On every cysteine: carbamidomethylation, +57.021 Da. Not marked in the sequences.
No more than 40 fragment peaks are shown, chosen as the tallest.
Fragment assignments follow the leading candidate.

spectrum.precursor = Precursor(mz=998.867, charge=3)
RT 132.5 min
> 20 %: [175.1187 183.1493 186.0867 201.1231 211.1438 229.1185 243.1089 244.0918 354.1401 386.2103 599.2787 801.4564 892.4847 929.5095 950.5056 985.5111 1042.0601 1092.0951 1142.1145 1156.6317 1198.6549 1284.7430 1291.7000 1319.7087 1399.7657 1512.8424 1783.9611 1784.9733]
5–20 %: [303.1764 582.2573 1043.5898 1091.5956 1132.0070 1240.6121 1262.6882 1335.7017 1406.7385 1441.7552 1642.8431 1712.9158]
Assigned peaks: 1142.11 y22++; 1042.06 y20++; 1198.65 y23++; 1319.71 y26++; 1284.74 y12; 985.51 y19++; 1399.77 y13; 1156.63 y11; 175.12 y1; 244.09 internal DQ; 201.12 a2; 892.48 y17++; 186.09 internal QG; 801.46 y8; 1784.97 y17 isotope; 1512.84 y14; 243.11 internal QN; 929.51 y9; 599.28 b6; 229.12 b2; 386.21 y4-H2O; 1783.96 y17; 1335.70 b14-H2O; 1262.69 y24++; 582.26 b6-NH3; 303.18 y3; 1091.60 y21++; 1712.92 y16
ID: IDQGGQITVLADAAELDKNLQNGLLTGAR (99%)
Mods: none
Theoretical neutral mass: 2993.5782 Da
Share of listed intensity explained: 75%
Bond coverage: 18 of 28
Protein: LPS-assembly protein LptD (lptD, Q5LQN3)
Protein positions: 91-119
Taxon: Ruegeria pomeroyi
Neutral mass: 2993.579 Da

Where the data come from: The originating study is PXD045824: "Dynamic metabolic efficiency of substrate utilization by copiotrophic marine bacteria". The study covers Alteromonas macleodii and Ruegeria pomeroyi DSS-3. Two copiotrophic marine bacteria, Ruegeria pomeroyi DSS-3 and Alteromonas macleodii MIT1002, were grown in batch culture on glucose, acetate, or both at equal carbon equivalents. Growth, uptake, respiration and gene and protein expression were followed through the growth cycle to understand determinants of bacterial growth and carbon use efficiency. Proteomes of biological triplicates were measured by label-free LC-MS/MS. Protein cleavage by trypsin. Tandem mass spectra were obtained on Orbitrap Fusion.